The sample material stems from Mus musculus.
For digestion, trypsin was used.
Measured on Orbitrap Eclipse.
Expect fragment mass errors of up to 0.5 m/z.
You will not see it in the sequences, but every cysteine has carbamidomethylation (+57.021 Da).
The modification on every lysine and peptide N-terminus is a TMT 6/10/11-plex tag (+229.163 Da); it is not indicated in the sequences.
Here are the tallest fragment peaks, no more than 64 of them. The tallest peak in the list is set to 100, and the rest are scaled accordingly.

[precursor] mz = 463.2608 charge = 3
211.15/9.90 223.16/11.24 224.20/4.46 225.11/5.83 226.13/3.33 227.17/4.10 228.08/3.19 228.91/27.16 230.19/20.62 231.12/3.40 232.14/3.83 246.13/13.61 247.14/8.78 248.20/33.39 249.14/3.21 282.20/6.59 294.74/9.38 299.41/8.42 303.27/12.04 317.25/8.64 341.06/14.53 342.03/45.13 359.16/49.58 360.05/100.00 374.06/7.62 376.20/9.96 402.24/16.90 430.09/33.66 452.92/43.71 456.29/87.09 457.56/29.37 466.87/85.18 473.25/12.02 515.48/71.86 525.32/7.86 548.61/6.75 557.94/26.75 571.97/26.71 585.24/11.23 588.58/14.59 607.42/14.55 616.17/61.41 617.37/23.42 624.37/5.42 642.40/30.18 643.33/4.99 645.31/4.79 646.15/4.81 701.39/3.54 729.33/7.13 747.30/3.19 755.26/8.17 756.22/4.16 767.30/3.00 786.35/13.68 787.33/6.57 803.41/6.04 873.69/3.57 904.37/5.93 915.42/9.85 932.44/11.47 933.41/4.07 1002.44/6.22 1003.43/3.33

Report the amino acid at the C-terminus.
R, arginine.

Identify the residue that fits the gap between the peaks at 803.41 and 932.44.
It works out to 129.03, which fits glutamate (E) (residue mass 129.04).

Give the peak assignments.
246.13 → y2+
359.16 → y3+
456.29 → y4+
585.24 → y5+
642.40 → y6+
915.42 → y8+
1002.44 → y9+
473.25 → b2+
317.25 → b3++
803.41 → b5+
402.24 → b5++
932.44 → b6+
466.87 → b6++
515.48 → b7++
571.97 → b8++
607.42 → b9++
624.37 → y6-H2O+
729.33 → b4-NH3+
786.35 → b5-NH3+
643.33 → y6+ 13C
787.33 → b5-NH3+ 13C
933.41 → b6+ 13C
1003.43 → y9+ 13C

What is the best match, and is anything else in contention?
RSCLGEPLAR [0.99]

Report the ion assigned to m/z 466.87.
The peak at m/z 466.87 is b6++: the first 6 residues (RSCLGE), charge 2+.

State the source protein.
Cytochrome P450 2D26 (Cyp2d26, Q8CIM7), residues 444 to 453; the same sequence is also encoded elsewhere (other genes: 4).

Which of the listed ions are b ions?
b2, b3, b5, b6, b7, b8 and b9.

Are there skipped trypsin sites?
The missed-cleavage count is 1, with no cut after R1.